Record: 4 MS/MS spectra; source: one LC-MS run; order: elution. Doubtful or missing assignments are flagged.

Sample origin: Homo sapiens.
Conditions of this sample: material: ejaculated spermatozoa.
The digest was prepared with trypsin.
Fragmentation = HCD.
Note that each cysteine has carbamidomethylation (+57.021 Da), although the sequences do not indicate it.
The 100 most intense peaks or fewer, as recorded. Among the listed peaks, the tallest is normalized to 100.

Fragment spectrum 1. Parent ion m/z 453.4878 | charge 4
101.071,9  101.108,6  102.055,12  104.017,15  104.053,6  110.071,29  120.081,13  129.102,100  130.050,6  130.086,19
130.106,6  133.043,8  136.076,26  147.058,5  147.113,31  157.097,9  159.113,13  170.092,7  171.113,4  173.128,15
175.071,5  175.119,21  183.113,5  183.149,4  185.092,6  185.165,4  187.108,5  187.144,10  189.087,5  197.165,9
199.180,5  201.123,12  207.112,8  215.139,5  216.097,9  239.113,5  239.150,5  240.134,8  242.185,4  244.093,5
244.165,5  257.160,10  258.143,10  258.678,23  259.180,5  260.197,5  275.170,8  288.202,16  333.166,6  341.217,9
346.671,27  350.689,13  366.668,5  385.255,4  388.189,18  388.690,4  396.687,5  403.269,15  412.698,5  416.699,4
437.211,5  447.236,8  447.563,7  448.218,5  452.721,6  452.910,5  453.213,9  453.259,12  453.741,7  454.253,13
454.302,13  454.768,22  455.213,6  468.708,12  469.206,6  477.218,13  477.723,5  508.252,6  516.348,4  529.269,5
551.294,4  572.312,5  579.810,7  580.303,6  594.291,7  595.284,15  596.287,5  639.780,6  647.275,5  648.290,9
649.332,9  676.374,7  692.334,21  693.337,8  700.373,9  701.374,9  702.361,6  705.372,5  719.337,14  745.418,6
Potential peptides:
  KLN(+0.98)DTHNELNDIKQK: 95%
  KLNDTHN(+0.98)ELNDIKQK: 5%
Formula: C76H127N23O28
Mass error: +0.0 ppm
Backbone bonds with an ion: 10 of 14
Organism: Homo sapiens
Neutral mass: 1809.922 Da
Peak annotations (top candidate): y1-H2O = 129.102, y1 = 147.113, imm. H = 110.071, b6-H2O++ = 346.671, y4++ = 258.678, b6-H2O = 692.334, y1-NH3 = 130.086, y3 = 403.269, b8++ = 477.218, b8-NH3++ = 468.708, imm. E = 102.055, y2-NH3 = 258.143, y2-H2O = 257.160, b11++ = 648.290, imm. Q = 101.071, y11+++ = 447.236, y2 = 275.170, b6-H2O M+1 = 693.337, b4-NH3 = 455.213, a1 = 101.108, y6 = 745.418, y1-H2O M+1 = 130.106, b11-NH3++ = 639.780, b8-NH3++ M+1 = 469.206, b8++ M+1 = 477.723, y4++ M+1 = 259.180, b7++ = 412.698, y3-H2O = 385.255, y4 = 516.348, y9++ = 551.294, b2 = 242.185

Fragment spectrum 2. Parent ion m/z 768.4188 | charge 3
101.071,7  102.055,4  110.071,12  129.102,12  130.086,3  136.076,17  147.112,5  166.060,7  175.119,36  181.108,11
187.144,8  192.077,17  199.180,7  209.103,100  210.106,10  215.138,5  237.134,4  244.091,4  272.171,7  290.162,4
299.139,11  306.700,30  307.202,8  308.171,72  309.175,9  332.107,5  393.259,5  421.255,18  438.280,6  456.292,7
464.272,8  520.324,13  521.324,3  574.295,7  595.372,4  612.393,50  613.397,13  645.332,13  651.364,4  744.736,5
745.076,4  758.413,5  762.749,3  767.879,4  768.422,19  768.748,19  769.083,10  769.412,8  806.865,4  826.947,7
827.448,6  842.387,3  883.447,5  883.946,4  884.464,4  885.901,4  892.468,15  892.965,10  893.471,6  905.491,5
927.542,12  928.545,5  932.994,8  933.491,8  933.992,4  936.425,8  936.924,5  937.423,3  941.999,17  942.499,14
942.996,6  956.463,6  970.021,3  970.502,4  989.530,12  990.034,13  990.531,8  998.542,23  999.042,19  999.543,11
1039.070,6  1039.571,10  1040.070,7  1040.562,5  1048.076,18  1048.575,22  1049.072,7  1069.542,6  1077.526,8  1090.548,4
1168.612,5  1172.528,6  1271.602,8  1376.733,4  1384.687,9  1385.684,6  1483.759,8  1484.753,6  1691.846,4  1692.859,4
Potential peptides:
  AHVIVMAATNRPN(+0.98)SIDPALRR: 75%
  AHVIVMAATN(+0.98)RPNSIDPALRR: 15%
Organism: Homo sapiens
Neutral mass: 2302.235 Da
Peak annotations (top candidate): b2 = 209.103, b3 = 308.171, y5 = 612.393, y1 = 175.119, y5++ = 306.700, y18++ = 998.542, y19++ M+1 = 1048.575, prec+++ = 768.422, y18++ M+1 = 999.042, b4 = 421.255, y19++ = 1048.076, y17++ = 941.999, y16++ = 892.468, y17++ M+1 = 942.499, y18-H2O++ M+1 = 990.034, y5 M+1 = 613.397, b5 = 520.324, imm. H = 110.071, y8 = 927.542, y18-H2O++ = 989.530, a2 = 181.108, y18++ M+2 = 999.543, y19-NH3++ = 1039.571, y16++ M+1 = 892.965, b2 M+1 = 210.106, b3 M+1 = 309.175, y17-H2O++ M+1 = 933.491, y18-H2O++ M+2 = 990.531, y8++ = 464.272, y5++ M+1 = 307.202, y17-H2O++ = 932.994, y15++ = 826.947, y19-NH3++ M+1 = 1040.070, y19++ M+2 = 1049.072, y16++ M+2 = 893.471, y17++ M+2 = 942.996, int PALR = 438.280, y19-H2O++ = 1039.070, y15++ M+1 = 827.448, y20+++ = 744.736, a4 = 393.259, y8 M+1 = 928.545, y5-NH3 = 595.372, y17-H2O++ M+2 = 933.992, b6 = 651.364, int HV = 237.134, b16 = 1691.846, y20+++ M+1 = 745.076, b3-H2O = 290.162, b16 M+1 = 1692.859, b5 M+1 = 521.324

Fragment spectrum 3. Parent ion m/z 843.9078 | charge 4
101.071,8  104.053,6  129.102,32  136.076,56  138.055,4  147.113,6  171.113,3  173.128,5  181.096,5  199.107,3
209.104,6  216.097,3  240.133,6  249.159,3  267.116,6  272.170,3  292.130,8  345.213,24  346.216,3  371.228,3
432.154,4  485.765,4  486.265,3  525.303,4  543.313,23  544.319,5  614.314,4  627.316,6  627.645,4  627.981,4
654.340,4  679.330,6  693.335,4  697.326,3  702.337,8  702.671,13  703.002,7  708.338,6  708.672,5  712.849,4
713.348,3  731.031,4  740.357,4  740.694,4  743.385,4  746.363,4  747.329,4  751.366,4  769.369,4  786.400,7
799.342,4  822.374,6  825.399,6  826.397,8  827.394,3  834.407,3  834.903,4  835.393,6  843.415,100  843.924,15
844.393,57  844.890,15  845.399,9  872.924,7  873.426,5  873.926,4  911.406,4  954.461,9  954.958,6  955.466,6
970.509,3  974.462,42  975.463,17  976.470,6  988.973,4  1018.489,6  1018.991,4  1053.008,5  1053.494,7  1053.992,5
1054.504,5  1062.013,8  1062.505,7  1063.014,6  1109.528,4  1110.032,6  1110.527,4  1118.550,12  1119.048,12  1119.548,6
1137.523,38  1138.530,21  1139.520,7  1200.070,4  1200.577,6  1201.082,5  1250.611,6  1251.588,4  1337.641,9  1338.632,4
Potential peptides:
  KEINEKIDGSENKCVYQSLYMGNEPTPTK: 99%
Formula: C144H230N38O51S2
Mass error: +0.2 ppm
Backbone bonds with an ion: 15 of 28
Organism: Homo sapiens
Neutral mass: 3371.602 Da
Peak annotations: imm. Y = 136.076, y9 = 974.462, y10 = 1137.523, y1-H2O = 129.102, y3 = 345.213, y5 = 543.313, y10 M+1 = 1138.530, y9 M+1 = 975.463, b19++ = 1118.550, b19++ M+1 = 1119.048, b16++ = 954.461, y12 = 1337.641, b18++ = 1062.013, y8-NH3 = 826.397, int YQ = 292.130, imm. Q = 101.071, y7 = 786.400, b15++ = 872.924, b18-NH3++ = 1053.494, b12++ = 679.330, b19-NH3++ = 1110.032, b17++ = 1018.489, imm. M = 104.053, b2-H2O = 240.133, b18+++ = 708.338, y1 = 147.113, b20++ M+1 = 1200.577, b16++ M+1 = 954.958, y9 M+2 = 976.470, y8-H2O = 825.399, b19++ M+2 = 1119.548, y11 = 1250.611, b16++ M+2 = 955.466, b18-NH3++ M+1 = 1053.992, b15++ M+1 = 873.426, b18+++ M+1 = 708.672, b18-H2O++ = 1053.008, int PT-H2O = 181.096, y5 M+1 = 544.319, b20++ M+2 = 1201.082, y5-H2O = 525.303, b8++ = 485.765, b13++ = 743.385, b19-NH3++ M+1 = 1110.527, y7-NH3 = 769.369, y6-H2O = 654.340, b15++ M+2 = 873.926, int MGNE = 432.154, b20++ = 1200.070, b19-H2O++ = 1109.528, b17++ M+1 = 1018.991, b5 = 614.314, b8 = 970.509, y3 M+1 = 346.216, int PT = 199.107, b8++ M+1 = 486.265, b3 = 371.228, int QS = 216.097, int PT-CO = 171.113, y8-NH3 M+1 = 827.394

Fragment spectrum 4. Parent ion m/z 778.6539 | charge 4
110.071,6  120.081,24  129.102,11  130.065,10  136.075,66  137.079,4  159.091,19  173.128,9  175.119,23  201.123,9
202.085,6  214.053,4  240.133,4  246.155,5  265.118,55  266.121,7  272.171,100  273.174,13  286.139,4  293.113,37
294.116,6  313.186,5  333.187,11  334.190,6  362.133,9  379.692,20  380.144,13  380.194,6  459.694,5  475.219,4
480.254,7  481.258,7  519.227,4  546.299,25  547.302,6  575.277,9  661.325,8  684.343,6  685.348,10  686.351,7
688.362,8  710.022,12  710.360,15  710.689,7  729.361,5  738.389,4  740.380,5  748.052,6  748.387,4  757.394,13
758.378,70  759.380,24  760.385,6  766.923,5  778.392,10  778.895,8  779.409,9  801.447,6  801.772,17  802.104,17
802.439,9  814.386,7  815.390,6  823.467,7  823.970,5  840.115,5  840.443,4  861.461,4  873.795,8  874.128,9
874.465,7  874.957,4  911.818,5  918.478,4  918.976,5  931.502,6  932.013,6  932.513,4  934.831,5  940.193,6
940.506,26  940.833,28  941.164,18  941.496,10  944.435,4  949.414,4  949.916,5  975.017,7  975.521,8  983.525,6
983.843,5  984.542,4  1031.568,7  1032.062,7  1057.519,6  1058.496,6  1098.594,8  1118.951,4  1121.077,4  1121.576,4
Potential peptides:
  YESLTDPSKLDSGKELHINLIPN(+0.98)KQDR: 98%
Formula: C135H219N37O47
Mass error: -0.6 ppm
Backbone bonds with an ion: 13 of 26
Organism: Homo sapiens
Neutral mass: 3110.586 Da
Peak annotations: y6 = 758.378, imm. Y = 136.075, a2 = 265.118, b2 = 293.113, y25+++ M+1 = 940.833, y25+++ = 940.506, y4 = 546.299, y6 M+1 = 759.380, y1 = 175.119, y6++ = 379.692, y25+++ M+2 = 941.164, y21+++ = 801.772, y21+++ M+1 = 802.104, b19+++ M+1 = 710.360, b3 = 380.144, b19+++ = 710.022, y25+++ M+3 = 941.496, y21+++ M+2 = 802.439, int SL = 201.123, y23+++ M+1 = 874.128, b3-H2O = 362.133, int SL-CO = 173.128, y9 = 1098.594, y5 = 661.325, y23+++ = 873.795, b19+++ M+2 = 710.689, a2 M+1 = 266.121, y23+++ M+2 = 874.465, int ELH = 380.194, y6 M+2 = 760.385, imm. H = 110.071, y26+++ = 983.525, b2 M+1 = 294.116, y4 M+1 = 547.302, y6-H2O = 740.380, y22+++ = 840.115, int PSK = 313.186, b20++ = 1121.077, b20++ M+1 = 1121.576, y8 = 984.542, imm. Y M+1 = 137.079, b4-H2O = 475.219, y22+++ M+1 = 840.443